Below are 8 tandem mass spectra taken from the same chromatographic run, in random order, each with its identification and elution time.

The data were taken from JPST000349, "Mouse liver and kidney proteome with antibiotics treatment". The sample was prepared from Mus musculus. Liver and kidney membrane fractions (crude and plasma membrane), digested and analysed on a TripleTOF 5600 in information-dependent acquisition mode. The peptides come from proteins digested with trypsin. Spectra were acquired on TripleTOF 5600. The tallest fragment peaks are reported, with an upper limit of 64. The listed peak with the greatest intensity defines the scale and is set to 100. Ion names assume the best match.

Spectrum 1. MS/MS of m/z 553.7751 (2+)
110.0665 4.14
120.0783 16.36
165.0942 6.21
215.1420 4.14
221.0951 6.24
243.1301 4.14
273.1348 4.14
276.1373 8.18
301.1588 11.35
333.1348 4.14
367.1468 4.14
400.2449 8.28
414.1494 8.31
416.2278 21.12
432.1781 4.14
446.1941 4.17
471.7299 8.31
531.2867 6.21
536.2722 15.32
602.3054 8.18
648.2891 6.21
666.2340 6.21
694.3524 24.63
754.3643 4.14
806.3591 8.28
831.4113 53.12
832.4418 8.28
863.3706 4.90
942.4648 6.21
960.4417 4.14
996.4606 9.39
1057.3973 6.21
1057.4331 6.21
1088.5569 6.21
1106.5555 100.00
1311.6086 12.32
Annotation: 400.2449 -> y4, 531.2867 -> y5, 694.3524 -> y6, 831.4113 -> y7, 276.1373 -> b2, 806.3591 -> b6, 863.3706 -> b7, 960.4417 -> b8, 942.4648 -> y8-17, 471.7299 -> y8-17^2, 120.0783 -> F immonium
Possible identities: {"FQHYMVGPK": "99%"}
Elution time: 23.1 minutes

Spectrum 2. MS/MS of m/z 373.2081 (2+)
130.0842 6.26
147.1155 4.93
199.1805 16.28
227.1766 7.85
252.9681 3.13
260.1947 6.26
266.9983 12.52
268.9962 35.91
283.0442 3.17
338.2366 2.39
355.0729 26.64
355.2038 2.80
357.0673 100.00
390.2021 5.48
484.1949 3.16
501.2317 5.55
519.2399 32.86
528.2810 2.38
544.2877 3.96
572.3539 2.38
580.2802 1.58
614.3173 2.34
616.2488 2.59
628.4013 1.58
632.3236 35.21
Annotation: 147.1155 -> y1, 390.2021 -> y4, 519.2399 -> y5, 632.3236 -> y6, 227.1766 -> b2, 130.0842 -> y1-17, 501.2317 -> y5-18, 614.3173 -> y6-18, 199.1805 -> a2
Possible identities: {"LIEAGDK": "95%"}
Elution time: 13.9 minutes

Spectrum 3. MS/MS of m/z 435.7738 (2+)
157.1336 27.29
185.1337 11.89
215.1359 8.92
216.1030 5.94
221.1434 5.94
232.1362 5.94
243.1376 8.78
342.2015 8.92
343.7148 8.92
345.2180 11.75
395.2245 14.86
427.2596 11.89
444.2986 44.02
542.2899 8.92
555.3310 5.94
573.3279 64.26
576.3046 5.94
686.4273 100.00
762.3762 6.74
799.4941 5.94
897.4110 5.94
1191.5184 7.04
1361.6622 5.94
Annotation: 232.1362 -> y2, 345.2180 -> y3, 444.2986 -> y4, 573.3279 -> y5, 686.4273 -> y6, 343.7148 -> y6^2, 799.4941 -> y7, 427.2596 -> b4, 555.3310 -> y5-18, 157.1336 -> a2, 342.2015 -> internal LEV
Possible identities: {"ALLEVLGR": "99%"}
Elution time: 45.8 minutes

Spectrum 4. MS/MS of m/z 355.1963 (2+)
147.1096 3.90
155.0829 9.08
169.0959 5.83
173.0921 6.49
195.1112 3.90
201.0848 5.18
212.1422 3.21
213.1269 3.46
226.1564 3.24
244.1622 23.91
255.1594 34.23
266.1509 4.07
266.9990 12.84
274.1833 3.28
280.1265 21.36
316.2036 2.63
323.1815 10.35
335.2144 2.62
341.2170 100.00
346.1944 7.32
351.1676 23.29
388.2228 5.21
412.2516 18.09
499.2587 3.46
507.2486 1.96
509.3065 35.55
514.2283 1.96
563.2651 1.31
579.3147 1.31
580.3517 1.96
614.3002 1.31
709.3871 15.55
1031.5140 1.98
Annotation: 244.1622 -> y2, 341.2170 -> y3, 412.2516 -> y4, 509.3065 -> y5, 255.1594 -> y5^2, 580.3517 -> y6, 201.0848 -> b2, 226.1564 -> y2-18, 280.1265 -> b3-18, 351.1676 -> b4-18, 173.0921 -> a2, 346.1944 -> parent-18^2, 709.3871 -> parent, 169.0959 -> internal AP, 195.1112 -> internal PP, 266.1509 -> internal PAP
Possible identities: {"EAPAPPK": "99%"}
Elution time: 12.6 minutes

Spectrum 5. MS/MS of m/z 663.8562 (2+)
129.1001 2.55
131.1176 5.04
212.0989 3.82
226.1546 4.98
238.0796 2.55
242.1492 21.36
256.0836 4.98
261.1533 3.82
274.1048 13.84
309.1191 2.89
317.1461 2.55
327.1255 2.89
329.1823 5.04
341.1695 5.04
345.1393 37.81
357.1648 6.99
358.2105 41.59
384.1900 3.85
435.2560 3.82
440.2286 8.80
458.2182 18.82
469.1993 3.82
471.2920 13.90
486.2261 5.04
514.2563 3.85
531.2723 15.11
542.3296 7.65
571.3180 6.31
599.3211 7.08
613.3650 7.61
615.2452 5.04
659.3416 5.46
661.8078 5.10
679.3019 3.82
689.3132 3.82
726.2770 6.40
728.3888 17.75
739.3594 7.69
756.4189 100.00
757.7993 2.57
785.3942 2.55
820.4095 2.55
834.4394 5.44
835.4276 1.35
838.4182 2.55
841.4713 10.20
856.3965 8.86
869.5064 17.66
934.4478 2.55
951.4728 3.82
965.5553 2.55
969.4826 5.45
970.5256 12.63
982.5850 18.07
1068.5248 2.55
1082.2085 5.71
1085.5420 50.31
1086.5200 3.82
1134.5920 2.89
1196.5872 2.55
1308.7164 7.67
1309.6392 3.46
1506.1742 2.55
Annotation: 261.1533 -> y2, 358.2105 -> y3, 471.2920 -> y4, 542.3296 -> y5, 613.3650 -> y6, 728.3888 -> y7, 841.4713 -> y8, 970.5256 -> y9, 1085.5420 -> y10, 242.1492 -> b2, 486.2261 -> b4, 856.3965 -> b8, 969.4826 -> b9, 129.1001 -> y1-18, 1068.5248 -> y10-17, 1196.5872 -> y11-17, 469.1993 -> b4-17, 951.4728 -> b9-18, 329.1823 -> a3
Possible identities: {"LQDEIDAALPNK": "90%"}
Elution time: 38.7 minutes

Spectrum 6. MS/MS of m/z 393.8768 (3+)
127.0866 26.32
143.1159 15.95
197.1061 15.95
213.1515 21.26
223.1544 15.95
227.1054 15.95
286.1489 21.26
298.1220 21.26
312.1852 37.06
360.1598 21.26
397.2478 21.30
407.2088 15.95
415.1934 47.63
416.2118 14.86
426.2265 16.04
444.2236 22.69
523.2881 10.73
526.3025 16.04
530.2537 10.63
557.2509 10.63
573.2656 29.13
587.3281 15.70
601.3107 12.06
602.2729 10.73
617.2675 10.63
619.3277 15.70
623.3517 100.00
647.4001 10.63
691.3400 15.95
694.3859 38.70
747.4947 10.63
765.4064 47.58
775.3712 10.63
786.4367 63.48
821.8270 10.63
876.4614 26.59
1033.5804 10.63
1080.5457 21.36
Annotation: 526.3025 -> y4, 623.3517 -> y5, 312.1852 -> y5^2, 694.3859 -> y6, 1080.5457 -> y9, 415.1934 -> b3, 876.4614 -> y8-18
Possible identities: {"VWEAAPEHIK": "99%"}
Elution time: 25.0 minutes

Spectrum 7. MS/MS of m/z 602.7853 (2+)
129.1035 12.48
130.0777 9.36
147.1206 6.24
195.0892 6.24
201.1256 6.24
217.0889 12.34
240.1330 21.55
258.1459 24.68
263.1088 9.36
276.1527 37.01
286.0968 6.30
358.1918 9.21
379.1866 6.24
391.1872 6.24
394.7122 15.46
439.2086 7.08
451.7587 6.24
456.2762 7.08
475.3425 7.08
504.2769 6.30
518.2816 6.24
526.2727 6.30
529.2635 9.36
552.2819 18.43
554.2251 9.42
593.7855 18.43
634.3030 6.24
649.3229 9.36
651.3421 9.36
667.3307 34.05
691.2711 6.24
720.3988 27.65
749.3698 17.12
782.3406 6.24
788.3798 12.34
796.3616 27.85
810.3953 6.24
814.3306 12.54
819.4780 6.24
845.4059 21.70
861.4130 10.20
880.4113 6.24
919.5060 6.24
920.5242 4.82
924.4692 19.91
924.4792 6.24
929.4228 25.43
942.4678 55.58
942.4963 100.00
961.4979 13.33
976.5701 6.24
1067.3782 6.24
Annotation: 276.1527 -> y2, 391.1872 -> y3, 651.3421 -> y5, 788.3798 -> y6, 845.4059 -> y7, 942.4678 -> y8, 554.2251 -> b5, 929.4228 -> b8, 258.1459 -> y2-18, 634.3030 -> y5-17, 924.4692 -> y8-18, 593.7855 -> parent-18^2, 439.2086 -> internal PGHF
Possible identities: {"FDPGHFLDEK": "99%"}
Elution time: 42.0 minutes

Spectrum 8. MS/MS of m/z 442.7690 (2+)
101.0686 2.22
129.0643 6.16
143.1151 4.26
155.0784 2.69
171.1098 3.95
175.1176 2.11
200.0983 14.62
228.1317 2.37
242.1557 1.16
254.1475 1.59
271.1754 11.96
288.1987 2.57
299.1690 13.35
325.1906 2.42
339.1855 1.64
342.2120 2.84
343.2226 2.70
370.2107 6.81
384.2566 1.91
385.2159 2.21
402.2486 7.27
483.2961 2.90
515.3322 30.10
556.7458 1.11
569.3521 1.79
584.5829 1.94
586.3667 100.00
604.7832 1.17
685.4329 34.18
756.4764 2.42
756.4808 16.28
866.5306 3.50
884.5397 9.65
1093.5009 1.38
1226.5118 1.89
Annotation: 175.1176 -> y1, 288.1987 -> y2, 402.2486 -> y3, 515.3322 -> y4, 586.3667 -> y5, 685.4329 -> y6, 343.2226 -> y6^2, 756.4764 -> y7, 129.0643 -> b2, 299.1690 -> b4, 370.2107 -> b5, 483.2961 -> b6, 271.1754 -> y2-17, 385.2159 -> y3-17, 342.2120 -> a5
Possible identities: {"GAAVALNIR": "99%"}
Elution time: 31.1 minutes